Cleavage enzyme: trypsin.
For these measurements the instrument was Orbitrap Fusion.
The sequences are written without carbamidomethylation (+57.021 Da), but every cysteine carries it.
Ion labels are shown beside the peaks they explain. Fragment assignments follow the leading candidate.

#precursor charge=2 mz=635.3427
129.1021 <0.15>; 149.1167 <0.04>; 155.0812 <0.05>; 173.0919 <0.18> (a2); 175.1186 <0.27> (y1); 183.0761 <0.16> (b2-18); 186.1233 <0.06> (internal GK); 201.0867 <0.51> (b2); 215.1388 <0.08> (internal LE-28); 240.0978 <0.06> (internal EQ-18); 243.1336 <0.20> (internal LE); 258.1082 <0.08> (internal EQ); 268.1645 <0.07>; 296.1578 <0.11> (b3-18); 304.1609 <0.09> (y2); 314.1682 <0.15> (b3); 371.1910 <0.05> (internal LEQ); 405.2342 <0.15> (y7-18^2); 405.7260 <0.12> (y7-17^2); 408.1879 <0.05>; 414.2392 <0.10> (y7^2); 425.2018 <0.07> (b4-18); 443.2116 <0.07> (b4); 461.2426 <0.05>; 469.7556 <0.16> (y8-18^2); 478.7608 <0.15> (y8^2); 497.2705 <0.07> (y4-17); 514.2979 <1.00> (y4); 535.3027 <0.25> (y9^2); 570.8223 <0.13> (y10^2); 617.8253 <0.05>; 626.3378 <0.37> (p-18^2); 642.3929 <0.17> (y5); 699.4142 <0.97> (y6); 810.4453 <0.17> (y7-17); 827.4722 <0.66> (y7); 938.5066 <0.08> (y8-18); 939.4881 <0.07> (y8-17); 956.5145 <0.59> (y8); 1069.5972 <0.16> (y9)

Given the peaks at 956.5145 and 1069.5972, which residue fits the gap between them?
The observed gap, 113.0827, agrees with the residue mass of leucine or isoleucine (L/I), 113.0841.

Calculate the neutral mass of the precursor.
Using (m/z − 1.00728) × 2, the mass is 1268.671 Da.

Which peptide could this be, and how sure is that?
EALEQGKPIER (near certain, 99%)

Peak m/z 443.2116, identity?
The peak at m/z 443.2116 is assigned to b4, which represents the first 4 residues (EALE), charge 1+.

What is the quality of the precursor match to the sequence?
Computed m/z 635.3435, giving -1.3 ppm error.

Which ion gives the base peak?
At m/z 514.2979: y4, corresponding to the last 4 residues (PIER), charge 1+.